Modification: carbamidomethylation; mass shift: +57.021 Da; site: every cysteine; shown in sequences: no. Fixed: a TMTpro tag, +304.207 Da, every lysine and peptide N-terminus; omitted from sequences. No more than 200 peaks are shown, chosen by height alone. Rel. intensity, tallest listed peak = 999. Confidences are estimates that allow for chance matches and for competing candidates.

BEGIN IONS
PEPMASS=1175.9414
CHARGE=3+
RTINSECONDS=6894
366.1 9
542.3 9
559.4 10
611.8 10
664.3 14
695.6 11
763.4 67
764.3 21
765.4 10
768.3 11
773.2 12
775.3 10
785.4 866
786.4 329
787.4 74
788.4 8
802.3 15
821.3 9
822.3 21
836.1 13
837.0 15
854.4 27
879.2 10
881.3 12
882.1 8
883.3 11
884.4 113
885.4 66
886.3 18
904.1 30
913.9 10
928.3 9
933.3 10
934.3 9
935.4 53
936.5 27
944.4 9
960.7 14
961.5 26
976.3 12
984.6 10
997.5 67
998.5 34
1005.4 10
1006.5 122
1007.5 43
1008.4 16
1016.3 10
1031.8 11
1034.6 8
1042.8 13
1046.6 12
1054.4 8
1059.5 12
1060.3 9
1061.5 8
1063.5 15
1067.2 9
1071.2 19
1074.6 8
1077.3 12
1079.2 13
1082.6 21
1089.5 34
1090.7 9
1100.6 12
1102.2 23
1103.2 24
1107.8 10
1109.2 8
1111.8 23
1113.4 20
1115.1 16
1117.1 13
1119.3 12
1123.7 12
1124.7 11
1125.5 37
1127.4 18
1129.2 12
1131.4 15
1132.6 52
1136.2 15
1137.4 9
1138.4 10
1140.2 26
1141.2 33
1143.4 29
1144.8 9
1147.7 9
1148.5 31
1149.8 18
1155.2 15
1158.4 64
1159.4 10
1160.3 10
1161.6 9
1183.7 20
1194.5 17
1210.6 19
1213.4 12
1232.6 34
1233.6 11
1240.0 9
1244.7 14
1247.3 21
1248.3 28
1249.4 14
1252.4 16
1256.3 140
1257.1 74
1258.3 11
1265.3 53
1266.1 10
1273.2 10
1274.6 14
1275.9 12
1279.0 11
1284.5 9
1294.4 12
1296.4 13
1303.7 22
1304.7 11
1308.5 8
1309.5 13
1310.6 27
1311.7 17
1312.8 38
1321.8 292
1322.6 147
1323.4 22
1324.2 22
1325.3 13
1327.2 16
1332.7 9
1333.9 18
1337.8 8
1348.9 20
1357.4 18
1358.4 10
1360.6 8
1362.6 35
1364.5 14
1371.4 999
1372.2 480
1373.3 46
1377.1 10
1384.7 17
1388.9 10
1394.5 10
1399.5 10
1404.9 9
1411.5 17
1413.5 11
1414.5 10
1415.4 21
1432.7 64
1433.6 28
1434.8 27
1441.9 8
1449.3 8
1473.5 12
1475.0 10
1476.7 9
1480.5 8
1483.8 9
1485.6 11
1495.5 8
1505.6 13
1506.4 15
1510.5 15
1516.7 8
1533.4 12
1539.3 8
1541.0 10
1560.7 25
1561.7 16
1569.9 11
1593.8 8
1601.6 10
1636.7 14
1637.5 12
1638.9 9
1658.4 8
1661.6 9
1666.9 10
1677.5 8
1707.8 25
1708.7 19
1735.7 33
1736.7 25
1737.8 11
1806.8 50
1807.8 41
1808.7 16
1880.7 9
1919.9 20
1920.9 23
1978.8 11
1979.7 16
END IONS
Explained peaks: 785.4 is y7, 884.4 is y8, 997.5 is y9, 1362.6 is y12, 763.4 is b4, 935.4 is b6, 1006.5 is b7, 1232.6 is b9, 1432.7 is b11, 1560.7 is b12, 1707.8 is b13, 1806.8 is b14, 904.1 is b14^2+, 1082.6 is b17^2+, 1140.2 is b18^2+, 1183.7 is b19^2+, 1265.3 is b20^2+, 1321.8 is b21^2+, 1371.4 is b22^2+, 1256.3 is b20-H2O^2+, 764.3 is b4 isotope, 786.4 is y7 isotope, 885.4 is y8 isotope, 936.5 is b6 isotope, 998.5 is y9 isotope, 1007.5 is b7 isotope, 1233.6 is b9 isotope, 1433.6 is b11 isotope, 1561.7 is b12 isotope, 1708.7 is b13 isotope, 1807.8 is b14 isotope
Peptide call: LM[+15.9949]VVGDAPESIQFVLDEDSYLVPELDGVR (99%)
Molecular formula: C151[13C]7H250N34[15N]2O52S; Theoretical neutral mass: 3524.7921 Da; Precursor mass error: +2.9 ppm; Bonds covered: 14 of 28; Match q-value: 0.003; Species: Homo sapiens; Measured neutral mass: 3524.802 Da

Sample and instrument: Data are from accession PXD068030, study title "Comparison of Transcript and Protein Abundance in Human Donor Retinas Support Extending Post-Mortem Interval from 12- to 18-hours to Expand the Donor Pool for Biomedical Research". Sample origin: Homo sapiens. Recorded for this sample: material: retina (macular punch inferior to fovea); mixed in multiplex: post-mortem interval 12 h and 18 h, 7 donors; fraction: high pH fraction 24% acetonitrile. The digestion used trypsin. Acquisition: CID on Orbitrap Eclipse. Expect fragment mass errors of up to 0.5 m/z.